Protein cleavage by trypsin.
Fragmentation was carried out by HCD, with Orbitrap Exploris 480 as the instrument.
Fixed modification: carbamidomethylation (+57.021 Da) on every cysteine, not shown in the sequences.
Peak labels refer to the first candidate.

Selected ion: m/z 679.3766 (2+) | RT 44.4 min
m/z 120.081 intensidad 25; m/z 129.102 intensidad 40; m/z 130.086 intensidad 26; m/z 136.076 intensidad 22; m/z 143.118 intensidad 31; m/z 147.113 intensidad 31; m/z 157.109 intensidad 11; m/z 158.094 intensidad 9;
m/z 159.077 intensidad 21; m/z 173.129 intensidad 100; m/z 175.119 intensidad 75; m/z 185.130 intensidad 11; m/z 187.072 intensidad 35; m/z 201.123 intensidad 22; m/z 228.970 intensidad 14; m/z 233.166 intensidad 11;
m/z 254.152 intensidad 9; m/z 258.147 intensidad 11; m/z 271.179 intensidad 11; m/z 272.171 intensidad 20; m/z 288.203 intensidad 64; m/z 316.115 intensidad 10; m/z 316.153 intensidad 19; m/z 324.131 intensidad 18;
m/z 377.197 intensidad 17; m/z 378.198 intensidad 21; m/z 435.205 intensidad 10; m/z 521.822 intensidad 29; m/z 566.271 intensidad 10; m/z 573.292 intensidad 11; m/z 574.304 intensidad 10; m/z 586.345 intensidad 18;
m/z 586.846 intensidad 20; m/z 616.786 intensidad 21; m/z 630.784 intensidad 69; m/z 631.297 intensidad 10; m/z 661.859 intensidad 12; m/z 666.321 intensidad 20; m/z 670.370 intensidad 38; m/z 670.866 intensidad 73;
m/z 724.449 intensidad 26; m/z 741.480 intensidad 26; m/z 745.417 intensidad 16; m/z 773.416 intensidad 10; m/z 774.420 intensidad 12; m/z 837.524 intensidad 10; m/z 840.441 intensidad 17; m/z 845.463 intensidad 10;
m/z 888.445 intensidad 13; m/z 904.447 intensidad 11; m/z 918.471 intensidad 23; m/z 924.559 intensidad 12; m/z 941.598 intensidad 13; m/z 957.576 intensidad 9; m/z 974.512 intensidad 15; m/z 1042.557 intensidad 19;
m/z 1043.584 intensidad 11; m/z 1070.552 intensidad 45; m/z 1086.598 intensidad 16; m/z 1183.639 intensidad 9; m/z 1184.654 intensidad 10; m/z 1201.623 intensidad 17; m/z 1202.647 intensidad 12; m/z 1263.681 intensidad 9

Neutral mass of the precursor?
Neutral mass: 1356.739 Da; formula: (m/z − 1.00728) × 2.

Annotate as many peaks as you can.
175.119 y1 | 288.203 y2 | 745.417 y7 | 957.576 y9 | 1086.598 y10 | 1201.623 y11 | 1070.552 b10 | 1183.639 b11 | 157.109 y1-H2O | 158.094 y1-NH3 | 271.179 y2-NH3 | 1042.557 a10 | 670.370 precursor-H2O 2+ | 670.866 precursor-NH3 2+

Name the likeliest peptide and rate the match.
RDELVGLASEIR 0.99

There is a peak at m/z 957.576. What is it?
Peak at m/z 957.576, assigned y9: the last 9 residues (LVGLASEIR), charge 1+.

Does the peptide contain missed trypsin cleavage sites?
Yes, 1; the enzyme did not cut after R1.

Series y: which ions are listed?
y1, y2, y7, y9, y10 and y11.